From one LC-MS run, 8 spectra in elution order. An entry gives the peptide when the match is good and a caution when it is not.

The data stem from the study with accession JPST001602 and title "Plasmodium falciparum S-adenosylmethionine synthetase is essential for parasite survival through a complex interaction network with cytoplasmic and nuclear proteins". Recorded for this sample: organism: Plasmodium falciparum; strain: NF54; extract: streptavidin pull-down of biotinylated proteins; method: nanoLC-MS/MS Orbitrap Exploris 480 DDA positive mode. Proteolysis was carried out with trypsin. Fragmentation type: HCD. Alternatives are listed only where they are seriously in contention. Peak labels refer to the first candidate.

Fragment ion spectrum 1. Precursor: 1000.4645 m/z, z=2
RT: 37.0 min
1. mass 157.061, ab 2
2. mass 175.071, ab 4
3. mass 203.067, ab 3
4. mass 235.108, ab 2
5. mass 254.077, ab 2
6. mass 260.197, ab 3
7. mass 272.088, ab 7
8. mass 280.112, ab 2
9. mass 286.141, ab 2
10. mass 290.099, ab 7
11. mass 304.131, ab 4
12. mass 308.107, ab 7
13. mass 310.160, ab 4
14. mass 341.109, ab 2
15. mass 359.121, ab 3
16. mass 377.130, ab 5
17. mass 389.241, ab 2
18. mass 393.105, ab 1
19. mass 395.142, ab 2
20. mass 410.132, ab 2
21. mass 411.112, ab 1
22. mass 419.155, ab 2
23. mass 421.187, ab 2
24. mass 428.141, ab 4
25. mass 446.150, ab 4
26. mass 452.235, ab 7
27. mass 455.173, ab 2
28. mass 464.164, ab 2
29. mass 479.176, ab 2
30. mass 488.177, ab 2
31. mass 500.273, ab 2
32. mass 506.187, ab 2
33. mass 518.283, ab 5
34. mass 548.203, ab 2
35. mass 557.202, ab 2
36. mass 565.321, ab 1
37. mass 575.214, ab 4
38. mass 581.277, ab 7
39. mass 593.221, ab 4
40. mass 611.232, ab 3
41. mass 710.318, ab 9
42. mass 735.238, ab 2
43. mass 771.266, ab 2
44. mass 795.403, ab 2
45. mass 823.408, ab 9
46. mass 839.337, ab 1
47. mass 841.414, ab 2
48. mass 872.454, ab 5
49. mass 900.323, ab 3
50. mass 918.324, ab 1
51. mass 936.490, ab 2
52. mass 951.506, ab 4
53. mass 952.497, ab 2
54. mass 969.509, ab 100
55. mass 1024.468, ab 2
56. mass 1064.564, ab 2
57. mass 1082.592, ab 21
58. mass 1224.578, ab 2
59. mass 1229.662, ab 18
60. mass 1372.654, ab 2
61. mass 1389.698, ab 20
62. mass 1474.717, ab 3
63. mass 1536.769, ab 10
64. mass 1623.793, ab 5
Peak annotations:
260.197 → y2
389.241 → y3
518.283 → y4
872.454 → y5
969.509 → y6
1082.592 → y7
1229.662 → y8
1389.698 → y9
1536.769 → y10
1623.793 → y11
175.071 → b2
290.099 → b3
377.130 → b4
464.164 → b5
611.232 → b6
771.266 → b7
918.324 → b8
500.273 → y4-H2O
951.506 → y6-H2O
1372.654 → y9-NH3
157.061 → b2-H2O
272.088 → b3-H2O
359.121 → b4-H2O
446.150 → b5-H2O
593.221 → b6-H2O
900.323 → b8-H2O
203.067 → SD internal
235.108 → SF internal
280.112 → FC(cam)-CO internal
308.107 → FC(cam) internal
395.142 → SFC(cam) internal
452.235 → PK(bio) internal
455.173 → FC(cam)F internal
565.321 → LPK(bio) internal
581.277 → PK(bio)E internal
710.318 → PK(bio)EE internal
823.408 → PK(bio)EEL internal
Possible sequences:
* SSDSSFC(cam)FLPK(bio)EELK (90%)
Modified residues: carbamidomethylation on C7 and biotinylation on K11 | Chemical formula: C88H134N20O29S2 | Theoretical neutral mass: 1998.9067 Da | Bonds covered: 12 of 14 | Neutral mass: 1998.914 Da

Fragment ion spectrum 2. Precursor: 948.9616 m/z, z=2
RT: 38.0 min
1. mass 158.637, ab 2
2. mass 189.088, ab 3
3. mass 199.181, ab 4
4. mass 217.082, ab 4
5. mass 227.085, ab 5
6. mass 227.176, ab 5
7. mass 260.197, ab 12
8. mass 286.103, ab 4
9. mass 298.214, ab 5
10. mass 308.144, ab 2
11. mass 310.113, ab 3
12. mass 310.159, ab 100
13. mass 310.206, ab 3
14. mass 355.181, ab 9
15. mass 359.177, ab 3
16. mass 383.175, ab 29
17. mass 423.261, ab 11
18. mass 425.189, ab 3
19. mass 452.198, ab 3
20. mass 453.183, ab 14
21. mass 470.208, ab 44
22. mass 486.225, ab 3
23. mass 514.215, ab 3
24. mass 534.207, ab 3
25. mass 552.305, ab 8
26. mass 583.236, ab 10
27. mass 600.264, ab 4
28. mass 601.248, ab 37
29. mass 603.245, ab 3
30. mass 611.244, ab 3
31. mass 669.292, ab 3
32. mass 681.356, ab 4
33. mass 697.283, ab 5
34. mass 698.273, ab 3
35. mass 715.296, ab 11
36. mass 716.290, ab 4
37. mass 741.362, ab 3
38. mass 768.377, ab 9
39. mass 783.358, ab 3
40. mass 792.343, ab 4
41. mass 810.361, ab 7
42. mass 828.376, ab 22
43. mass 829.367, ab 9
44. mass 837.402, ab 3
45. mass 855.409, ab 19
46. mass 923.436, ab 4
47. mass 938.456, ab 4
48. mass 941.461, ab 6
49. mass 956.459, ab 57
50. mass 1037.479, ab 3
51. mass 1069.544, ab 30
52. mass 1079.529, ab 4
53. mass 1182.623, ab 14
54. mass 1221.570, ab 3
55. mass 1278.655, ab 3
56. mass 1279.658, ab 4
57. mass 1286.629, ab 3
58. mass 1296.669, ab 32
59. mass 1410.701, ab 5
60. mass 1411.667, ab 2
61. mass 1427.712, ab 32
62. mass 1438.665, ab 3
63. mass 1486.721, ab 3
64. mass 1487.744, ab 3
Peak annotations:
260.197 → y2
423.261 → y3
552.305 → y4
768.377 → y6
855.409 → y7
956.459 → y8
1069.544 → y9
1182.623 → y10
1296.669 → y11
1427.712 → y12
470.208 → b2
601.248 → b3
715.296 → b4
828.376 → b5
941.461 → b6
837.402 → y7-H2O
938.456 → y8-H2O
1278.655 → y11-H2O
452.198 → b2-H2O
453.183 → b2-NH3
583.236 → b3-H2O
697.283 → b4-H2O
810.361 → b5-H2O
189.088 → TS internal
199.181 → LI-CO internal
217.082 → SE internal
227.176 → LI internal
359.177 → MNL internal
600.264 → K(bio)MN internal
Possible sequences:
* DK(bio)MNLITSSEEYLK (90%)
Modified residues: biotinylation on K2 | Chemical formula: C82H133N19O28S2 | Theoretical neutral mass: 1895.9009 Da | Bonds covered: 10 of 13 | Neutral mass: 1895.909 Da

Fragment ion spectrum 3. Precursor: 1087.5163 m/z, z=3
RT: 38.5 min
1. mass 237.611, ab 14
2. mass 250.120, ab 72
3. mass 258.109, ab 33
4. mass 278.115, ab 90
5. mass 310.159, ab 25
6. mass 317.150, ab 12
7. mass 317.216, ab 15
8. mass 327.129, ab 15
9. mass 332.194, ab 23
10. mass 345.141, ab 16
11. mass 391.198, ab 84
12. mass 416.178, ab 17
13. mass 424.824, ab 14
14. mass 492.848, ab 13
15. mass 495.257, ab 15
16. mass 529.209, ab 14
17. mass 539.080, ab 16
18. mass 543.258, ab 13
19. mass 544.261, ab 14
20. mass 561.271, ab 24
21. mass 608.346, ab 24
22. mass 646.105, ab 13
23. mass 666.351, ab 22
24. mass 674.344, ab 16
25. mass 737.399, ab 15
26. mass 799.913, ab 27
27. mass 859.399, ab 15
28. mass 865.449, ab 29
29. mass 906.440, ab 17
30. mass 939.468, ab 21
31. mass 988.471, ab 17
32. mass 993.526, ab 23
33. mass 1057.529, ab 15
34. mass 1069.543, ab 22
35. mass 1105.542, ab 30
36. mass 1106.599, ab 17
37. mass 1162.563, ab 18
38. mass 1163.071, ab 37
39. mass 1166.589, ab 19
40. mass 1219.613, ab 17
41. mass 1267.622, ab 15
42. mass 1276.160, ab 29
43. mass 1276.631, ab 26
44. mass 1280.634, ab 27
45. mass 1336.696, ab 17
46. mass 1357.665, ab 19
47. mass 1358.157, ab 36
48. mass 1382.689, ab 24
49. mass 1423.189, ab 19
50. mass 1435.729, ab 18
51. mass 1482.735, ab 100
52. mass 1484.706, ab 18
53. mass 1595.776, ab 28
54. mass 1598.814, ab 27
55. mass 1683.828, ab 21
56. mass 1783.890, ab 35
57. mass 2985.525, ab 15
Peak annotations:
332.194 → y3
495.257 → y4
608.346 → y5
865.449 → y7
993.526 → y8
1106.599 → y9
1336.696 → y11
1435.729 → y12
1598.814 → y13
799.913 → y13²⁺
1105.542 → y16²⁺
1162.563 → y17²⁺
1357.665 → y20²⁺
1423.189 → y21²⁺
345.141 → b4
416.178 → b5
1267.622 → y19-NH3²⁺
327.129 → b4-H2O
529.209 → b6-H2O
258.109 → AGE internal
391.198 → YNI internal
1163.071 → y17²⁺ M+1
1358.157 → y20²⁺ M+1
Possible sequences:
* SAGEAMYNINK(bio)QEYVDDLKQELYNAK (90%)
Modified residues: biotinylation on K11 | Chemical formula: C142H218N36O48S2 | Theoretical neutral mass: 3259.5166 Da | Bonds covered: 14 of 25 | Neutral mass: 3259.527 Da

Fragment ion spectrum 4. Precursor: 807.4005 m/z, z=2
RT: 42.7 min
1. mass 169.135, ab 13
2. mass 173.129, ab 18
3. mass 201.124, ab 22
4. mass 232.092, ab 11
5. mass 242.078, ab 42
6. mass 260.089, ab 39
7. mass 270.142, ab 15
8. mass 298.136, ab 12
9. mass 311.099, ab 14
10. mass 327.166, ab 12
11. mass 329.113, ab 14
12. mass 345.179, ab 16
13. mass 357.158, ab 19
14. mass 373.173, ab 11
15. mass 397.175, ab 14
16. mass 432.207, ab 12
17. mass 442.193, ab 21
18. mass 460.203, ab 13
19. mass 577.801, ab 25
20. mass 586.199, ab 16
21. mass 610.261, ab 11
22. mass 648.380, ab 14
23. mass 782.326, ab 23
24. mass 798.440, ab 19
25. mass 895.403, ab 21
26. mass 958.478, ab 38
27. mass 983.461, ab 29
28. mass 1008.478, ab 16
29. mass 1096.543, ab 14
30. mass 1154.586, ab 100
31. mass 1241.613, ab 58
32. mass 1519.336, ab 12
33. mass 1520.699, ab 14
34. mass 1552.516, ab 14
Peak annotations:
798.440 → y6
958.478 → y7
1154.586 → y9
577.801 → y9²⁺
1241.613 → y10
260.089 → b3
373.173 → b4
460.203 → b5
242.078 → b3-H2O
442.193 → b5-H2O
232.092 → a3
345.179 → a4
432.207 → a5
173.129 → SL-CO internal
201.124 → SL internal
357.158 → PVC(cam) internal
586.199 → C(cam)FYD internal
Possible sequences:
* N(deam)GSLSPVC(cam)FYDLIK (85%)
Modified residues: deamidation on N1 and carbamidomethylation on C8 | Chemical formula: C73H112N16O23S | Theoretical neutral mass: 1612.7807 Da | Bonds covered: 5 of 13 | Neutral mass: 1612.786 Da

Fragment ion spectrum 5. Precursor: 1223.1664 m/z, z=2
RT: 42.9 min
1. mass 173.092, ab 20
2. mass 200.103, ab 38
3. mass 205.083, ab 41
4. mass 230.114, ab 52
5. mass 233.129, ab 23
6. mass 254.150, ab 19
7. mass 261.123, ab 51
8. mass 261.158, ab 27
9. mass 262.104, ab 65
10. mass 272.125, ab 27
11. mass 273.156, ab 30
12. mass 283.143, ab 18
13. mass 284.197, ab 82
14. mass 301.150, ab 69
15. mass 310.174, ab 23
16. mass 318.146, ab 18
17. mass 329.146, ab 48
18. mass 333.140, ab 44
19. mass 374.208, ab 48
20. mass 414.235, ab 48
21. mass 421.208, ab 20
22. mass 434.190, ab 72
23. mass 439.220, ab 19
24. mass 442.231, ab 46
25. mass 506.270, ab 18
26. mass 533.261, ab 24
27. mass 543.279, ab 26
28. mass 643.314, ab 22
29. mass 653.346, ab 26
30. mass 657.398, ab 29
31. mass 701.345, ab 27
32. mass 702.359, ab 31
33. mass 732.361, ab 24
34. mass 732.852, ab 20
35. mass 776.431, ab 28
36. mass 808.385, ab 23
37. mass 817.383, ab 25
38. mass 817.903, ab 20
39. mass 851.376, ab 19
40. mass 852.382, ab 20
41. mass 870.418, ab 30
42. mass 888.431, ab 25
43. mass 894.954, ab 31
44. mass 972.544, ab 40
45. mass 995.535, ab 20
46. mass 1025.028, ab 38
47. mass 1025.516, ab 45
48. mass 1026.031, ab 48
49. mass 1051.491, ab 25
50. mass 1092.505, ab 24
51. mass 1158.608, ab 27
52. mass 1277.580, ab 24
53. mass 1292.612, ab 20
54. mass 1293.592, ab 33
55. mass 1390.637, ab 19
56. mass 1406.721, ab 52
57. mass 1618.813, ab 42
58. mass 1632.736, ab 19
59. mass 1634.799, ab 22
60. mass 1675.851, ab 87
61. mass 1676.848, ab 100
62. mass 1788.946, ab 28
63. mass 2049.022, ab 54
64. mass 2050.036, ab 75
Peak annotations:
310.174 → y2
439.220 → y3
653.346 → y5
995.535 → y8
1406.721 → y10
1618.813 → y12
1675.851 → y13
1788.946 → y14
894.954 → y14²⁺
2049.022 → y16
1025.028 → y16²⁺
284.197 → b3
657.398 → b6
776.431 → b13²⁺
421.208 → y3-H2O
374.208 → LPY internal
1676.848 → y13 M+1
2050.036 → y16 M+1
Possible sequences:
* LGILPYLGPDGK(bio)TQITIEYK (90%)
Modified residues: biotinylation on K12 | Chemical formula: C114H181N25O32S | Theoretical neutral mass: 2444.3025 Da | Bonds covered: 11 of 19 | Neutral mass: 2444.318 Da

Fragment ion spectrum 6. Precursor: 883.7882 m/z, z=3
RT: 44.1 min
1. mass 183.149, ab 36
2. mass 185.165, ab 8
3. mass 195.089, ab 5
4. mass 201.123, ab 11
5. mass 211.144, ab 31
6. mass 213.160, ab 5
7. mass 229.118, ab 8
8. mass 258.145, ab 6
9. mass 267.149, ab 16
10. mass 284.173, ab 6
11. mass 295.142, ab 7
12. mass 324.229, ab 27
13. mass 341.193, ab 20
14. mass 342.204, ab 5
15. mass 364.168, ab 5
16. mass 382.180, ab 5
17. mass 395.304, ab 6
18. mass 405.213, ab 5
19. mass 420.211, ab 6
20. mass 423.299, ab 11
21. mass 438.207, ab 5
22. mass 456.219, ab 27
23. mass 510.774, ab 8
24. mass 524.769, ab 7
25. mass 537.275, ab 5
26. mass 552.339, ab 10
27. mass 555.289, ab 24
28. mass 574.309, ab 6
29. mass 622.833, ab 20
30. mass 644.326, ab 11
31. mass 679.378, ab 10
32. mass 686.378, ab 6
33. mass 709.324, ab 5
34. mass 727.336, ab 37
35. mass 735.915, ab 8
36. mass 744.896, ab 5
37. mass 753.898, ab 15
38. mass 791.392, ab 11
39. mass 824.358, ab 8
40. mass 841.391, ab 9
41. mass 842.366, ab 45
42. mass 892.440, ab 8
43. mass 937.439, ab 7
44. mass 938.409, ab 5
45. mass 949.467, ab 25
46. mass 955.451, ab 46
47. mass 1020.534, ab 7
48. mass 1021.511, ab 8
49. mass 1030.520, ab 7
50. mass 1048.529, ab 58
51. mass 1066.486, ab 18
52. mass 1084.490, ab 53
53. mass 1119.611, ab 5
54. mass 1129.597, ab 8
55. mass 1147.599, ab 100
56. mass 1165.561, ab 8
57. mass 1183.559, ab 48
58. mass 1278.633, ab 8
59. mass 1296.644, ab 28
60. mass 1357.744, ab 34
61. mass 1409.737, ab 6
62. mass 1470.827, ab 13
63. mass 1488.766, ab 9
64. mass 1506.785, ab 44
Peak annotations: -
Possible sequences: no confident match
Neutral mass: 2648.343 Da

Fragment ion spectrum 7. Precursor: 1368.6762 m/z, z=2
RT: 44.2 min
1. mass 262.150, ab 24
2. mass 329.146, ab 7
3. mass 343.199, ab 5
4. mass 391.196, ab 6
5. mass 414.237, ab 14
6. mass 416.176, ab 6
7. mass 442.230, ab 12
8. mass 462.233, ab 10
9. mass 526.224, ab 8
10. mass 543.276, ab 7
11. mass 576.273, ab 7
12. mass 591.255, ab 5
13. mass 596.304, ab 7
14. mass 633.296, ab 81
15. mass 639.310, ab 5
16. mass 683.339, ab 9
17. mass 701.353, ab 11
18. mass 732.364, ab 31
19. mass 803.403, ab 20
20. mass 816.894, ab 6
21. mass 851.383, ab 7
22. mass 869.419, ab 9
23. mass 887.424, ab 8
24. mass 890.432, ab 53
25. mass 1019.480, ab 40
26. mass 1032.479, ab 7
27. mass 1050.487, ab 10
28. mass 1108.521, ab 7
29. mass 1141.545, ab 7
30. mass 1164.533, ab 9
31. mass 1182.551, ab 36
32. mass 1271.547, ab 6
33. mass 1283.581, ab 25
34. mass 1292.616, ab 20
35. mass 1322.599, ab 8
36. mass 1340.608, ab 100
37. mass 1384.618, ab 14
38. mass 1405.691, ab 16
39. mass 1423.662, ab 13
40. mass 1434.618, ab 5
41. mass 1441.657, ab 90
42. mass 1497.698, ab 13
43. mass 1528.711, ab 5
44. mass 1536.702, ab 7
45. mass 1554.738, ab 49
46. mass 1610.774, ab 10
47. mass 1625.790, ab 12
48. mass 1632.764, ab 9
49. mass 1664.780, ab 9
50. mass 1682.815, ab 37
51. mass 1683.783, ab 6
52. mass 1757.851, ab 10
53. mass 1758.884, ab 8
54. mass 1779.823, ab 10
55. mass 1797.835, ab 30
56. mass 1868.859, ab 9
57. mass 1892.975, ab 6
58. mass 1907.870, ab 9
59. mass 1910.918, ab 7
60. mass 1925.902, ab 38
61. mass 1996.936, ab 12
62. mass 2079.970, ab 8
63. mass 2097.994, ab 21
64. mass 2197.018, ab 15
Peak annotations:
596.304 → y5
1141.545 → y10
1384.618 → y12
1497.698 → y13
1610.774 → y14
1757.851 → y15
1164.533 → y21-H2O²⁺
Possible sequences:
* ILYGDTDSLFLLNETTDDIQSSFK via the M+1 peak (85%)
Modified residues: none | Chemical formula: C122H187N27O44 | Theoretical neutral mass: 2734.3225 Da | Bonds covered: 6 of 23 | Neutral mass: 2735.338 Da (M+1 peak)

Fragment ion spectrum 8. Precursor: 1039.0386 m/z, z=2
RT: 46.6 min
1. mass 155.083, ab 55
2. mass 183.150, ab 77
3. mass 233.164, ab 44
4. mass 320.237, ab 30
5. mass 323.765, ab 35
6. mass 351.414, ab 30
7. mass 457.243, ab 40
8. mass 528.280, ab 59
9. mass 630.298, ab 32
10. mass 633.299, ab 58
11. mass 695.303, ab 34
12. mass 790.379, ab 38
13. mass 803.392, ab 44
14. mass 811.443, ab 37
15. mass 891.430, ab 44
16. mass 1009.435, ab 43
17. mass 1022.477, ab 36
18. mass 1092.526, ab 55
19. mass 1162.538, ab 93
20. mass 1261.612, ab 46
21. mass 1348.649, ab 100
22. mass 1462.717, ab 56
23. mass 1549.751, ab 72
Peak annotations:
457.243 → y3
528.280 → y4
790.379 → y6
1162.538 → y10
1261.612 → y11
1348.649 → y12
233.164 → a2
Possible sequences:
* FLGPISISVAVSDDFAFYK via the M+1 peak (90%)
Modified residues: none | Chemical formula: C100H146N20O28 | Theoretical neutral mass: 2075.0615 Da | Bonds covered: 6 of 18 | Neutral mass: 2076.063 Da (M+1 peak)